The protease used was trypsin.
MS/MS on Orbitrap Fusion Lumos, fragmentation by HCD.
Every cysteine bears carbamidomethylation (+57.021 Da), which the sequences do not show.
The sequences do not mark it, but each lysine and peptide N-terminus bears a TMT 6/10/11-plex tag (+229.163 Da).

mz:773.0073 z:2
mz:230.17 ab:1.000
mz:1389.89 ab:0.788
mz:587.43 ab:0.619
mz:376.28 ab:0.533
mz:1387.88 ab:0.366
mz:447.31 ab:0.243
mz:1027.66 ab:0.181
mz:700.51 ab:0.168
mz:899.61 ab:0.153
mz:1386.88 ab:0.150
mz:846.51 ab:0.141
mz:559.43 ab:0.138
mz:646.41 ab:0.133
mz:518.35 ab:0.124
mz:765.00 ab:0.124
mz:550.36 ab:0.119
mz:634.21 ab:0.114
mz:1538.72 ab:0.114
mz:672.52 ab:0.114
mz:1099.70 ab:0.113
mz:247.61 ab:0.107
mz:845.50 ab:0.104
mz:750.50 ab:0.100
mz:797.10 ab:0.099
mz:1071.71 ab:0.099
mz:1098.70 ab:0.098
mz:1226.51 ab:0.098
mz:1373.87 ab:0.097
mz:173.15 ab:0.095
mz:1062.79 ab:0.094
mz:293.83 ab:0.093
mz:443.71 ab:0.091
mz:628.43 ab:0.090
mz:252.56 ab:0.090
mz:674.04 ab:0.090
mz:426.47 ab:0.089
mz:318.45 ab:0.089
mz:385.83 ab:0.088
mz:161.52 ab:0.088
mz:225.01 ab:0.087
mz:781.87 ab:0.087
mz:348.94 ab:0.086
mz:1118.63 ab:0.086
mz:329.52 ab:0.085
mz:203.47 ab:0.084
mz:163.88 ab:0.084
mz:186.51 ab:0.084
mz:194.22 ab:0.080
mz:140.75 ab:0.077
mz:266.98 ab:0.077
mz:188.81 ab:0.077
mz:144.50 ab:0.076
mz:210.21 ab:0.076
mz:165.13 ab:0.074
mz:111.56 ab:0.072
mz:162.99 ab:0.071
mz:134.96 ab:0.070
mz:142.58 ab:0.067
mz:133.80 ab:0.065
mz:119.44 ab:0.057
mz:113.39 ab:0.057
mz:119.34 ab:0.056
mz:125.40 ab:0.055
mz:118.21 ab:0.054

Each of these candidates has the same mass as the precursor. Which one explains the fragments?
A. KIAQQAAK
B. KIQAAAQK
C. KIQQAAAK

The answer is KIAQQAAK, option A. Matched b and y ion counts: 10 for A, 6 for B and 8 for C.

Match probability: 99%
Assignments:
mz,ion
230.17,whole tag
587.43,b1
376.28,y1
447.31,y2
1027.66,b5
700.51,b2
899.61,b4
559.43,a1
646.41,y4
518.35,y3
672.52,a2
1099.70,b6 M+1
845.50,y6
1098.70,b6